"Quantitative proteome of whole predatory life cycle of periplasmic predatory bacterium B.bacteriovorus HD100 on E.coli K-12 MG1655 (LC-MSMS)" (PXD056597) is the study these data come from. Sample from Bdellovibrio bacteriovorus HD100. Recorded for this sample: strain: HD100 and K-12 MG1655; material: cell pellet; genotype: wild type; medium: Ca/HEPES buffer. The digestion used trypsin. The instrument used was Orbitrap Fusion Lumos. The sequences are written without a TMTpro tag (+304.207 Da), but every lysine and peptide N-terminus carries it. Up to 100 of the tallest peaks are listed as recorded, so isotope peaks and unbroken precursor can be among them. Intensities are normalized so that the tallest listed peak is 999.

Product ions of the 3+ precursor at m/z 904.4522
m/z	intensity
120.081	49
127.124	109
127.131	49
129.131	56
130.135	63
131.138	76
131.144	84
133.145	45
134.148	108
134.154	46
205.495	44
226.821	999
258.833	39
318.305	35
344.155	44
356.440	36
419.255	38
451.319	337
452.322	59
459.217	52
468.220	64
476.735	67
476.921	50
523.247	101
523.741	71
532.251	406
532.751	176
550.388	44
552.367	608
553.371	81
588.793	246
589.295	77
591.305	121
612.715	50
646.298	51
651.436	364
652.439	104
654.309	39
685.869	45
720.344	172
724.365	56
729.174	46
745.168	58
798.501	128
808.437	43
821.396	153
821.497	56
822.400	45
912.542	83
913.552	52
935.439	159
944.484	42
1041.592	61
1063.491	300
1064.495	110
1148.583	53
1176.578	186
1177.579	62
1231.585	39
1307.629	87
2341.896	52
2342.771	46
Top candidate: NGDETNQLMSEFENFVTK
Certainty: 99%
Mods: only the fixed ones; Formula: C105[13C]14H185N25[15N]4O40S; Monoisotopic mass: 2710.3405 Da; Precursor error: -2.1 ppm; Cleavages seen: 14 of 17; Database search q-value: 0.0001; Observed mass: 2710.335 Da; Order taken from the database: G2-D3, S10-F12
Peak annotations: Imm-F (120.081), reporter (127.124), reporter (127.131), reporter (129.131), reporter (130.135), reporter (131.138), reporter (131.144), reporter (133.145), reporter (134.148), reporter (134.154), internal TNQ (344.155), b1 (419.255), y1 (451.319), y1 iso1 (452.322), y2 (552.367), y2 iso1 (553.371), b3 (591.305), y3 (651.436), y3 iso1 (652.439), b4 (720.344), y4 (798.501), b5 (821.396), b5 iso1 (822.400), y5 (912.542), y5 iso1 (913.552), b6 (935.439), y6 (1041.592), b7 (1063.491), b7 iso1 (1064.495), a8 (1148.583), b8 (1176.578), b8 iso1 (1177.579), b9 (1307.629)